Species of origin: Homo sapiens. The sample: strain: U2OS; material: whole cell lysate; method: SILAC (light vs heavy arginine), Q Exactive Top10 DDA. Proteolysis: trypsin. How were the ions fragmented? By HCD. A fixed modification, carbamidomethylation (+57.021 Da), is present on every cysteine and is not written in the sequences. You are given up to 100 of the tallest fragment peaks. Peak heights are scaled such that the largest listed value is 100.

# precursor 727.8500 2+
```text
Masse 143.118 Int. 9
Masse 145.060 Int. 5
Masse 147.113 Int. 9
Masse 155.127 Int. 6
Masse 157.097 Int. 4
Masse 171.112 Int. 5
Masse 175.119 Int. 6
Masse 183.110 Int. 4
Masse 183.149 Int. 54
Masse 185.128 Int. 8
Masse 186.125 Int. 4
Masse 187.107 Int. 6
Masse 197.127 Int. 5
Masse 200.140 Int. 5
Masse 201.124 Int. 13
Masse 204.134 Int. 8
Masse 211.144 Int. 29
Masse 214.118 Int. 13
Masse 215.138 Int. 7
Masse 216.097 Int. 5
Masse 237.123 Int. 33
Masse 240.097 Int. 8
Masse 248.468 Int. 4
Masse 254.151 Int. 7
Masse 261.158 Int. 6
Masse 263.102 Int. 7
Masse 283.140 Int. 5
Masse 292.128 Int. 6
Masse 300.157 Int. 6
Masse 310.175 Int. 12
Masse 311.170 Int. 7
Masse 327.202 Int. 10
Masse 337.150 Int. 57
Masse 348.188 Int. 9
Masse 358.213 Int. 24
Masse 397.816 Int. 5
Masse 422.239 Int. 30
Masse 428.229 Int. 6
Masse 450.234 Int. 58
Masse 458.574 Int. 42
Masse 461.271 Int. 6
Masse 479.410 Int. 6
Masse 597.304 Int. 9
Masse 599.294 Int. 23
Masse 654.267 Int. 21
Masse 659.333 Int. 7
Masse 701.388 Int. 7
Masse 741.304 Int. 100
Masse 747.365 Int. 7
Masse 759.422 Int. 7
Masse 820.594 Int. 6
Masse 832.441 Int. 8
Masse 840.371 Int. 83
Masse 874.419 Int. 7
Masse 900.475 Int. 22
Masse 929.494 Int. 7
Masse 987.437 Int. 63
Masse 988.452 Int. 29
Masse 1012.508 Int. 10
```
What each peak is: 147.113 (y1 +K), 310.175 (y2 +Y), 654.267 (y6), 741.304 (y7 +S), 840.371 (y8 +V), 987.437 (y9 +F), 599.294 (y11 2+ +PL), 240.097 (b2-NH3), 337.150 (b3-NH3), 450.234 (b4-NH3), 597.304 (b5-NH3), 145.060 (internal SG), 183.149 (internal PL-CO), 187.107 (internal VS), 211.144 (internal PL), 261.158 (internal LF), 358.213 (internal PLF)
Candidate: QQPLFVSGGDDYK via the M+1 peak (moderate) or Q[Deamidated]QPLFVSGGDDYK (very weak)
Deamidation and a 13C precursor both add about 1 Da.
From protein: Coatomer subunit alpha (COPA, P53621); Protein positions: 62-74; Protein's organism: Homo sapiens; Measured neutral mass: 1453.685 Da (M+1 peak)